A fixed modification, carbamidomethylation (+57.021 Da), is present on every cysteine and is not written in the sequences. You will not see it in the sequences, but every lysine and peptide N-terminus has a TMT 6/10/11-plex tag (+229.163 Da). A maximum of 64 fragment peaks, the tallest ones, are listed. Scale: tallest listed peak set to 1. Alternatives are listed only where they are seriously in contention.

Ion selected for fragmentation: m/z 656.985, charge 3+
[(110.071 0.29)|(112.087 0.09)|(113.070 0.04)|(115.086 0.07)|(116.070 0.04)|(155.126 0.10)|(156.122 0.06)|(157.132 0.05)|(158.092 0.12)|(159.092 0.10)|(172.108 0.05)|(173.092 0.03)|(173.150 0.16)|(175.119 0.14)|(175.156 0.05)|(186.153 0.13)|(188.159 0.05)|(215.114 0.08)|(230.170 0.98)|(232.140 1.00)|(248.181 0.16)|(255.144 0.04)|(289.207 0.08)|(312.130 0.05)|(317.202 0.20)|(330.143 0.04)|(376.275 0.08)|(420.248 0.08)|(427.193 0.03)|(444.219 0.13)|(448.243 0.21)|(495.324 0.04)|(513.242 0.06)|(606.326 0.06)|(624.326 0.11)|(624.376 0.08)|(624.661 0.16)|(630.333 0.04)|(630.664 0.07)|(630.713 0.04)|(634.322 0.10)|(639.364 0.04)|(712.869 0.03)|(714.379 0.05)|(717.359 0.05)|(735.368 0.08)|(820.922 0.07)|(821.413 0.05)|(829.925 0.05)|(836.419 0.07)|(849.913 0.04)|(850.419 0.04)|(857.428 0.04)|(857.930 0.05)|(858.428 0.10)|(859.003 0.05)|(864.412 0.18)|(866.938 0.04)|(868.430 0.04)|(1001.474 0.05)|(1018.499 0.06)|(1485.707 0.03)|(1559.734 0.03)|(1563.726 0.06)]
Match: SMWTEHKS(ph)PDGR (secure)
Theoretical neutral mass: 1967.9330 Da; Bond coverage: 9 of 11; Protein: Pre-mRNA-processing factor 40 homolog A (PRPF40A, O75400); Position in protein: 144-155; Species: Homo sapiens
Identified fragments:
175.119 → y_1
232.140 → y_2
444.219 → y_4
317.202 → b_1
448.243 → b_2
634.322 → b_3
735.368 → b_4
864.412 → b_5
1001.474 → b_6
158.092 → y_1-NH3
215.114 → y_2-NH3
330.143 → y_3-NH3
427.193 → y_4-NH3
513.242 → y_5-H3PO4
717.359 → b_4-H2O
714.379 → b_8-H3PO4++
289.207 → a_1
420.248 → a_2
606.326 → a_3
836.419 → a_5
624.326 → p-H3PO4+++
495.324 → int HK
110.071 → immonium H
112.087 → immonium R-NH3
159.092 → immonium W
230.170 → tag ion
624.661 → p-H3PO4+++ isotope

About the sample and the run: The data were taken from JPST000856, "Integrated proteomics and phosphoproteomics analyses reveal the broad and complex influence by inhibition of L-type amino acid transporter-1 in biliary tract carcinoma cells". In terms of species, the sample is from Homo sapiens. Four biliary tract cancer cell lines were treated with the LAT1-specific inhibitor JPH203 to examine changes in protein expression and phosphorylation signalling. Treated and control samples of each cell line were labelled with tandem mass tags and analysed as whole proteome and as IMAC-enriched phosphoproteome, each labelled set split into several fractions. Sample conditions: strain: HuCCT1; material: biliary tract cancer cells; extract: IMAC phosphopeptide enrichment. Digest: trypsin. These spectra were measured on Q Exactive.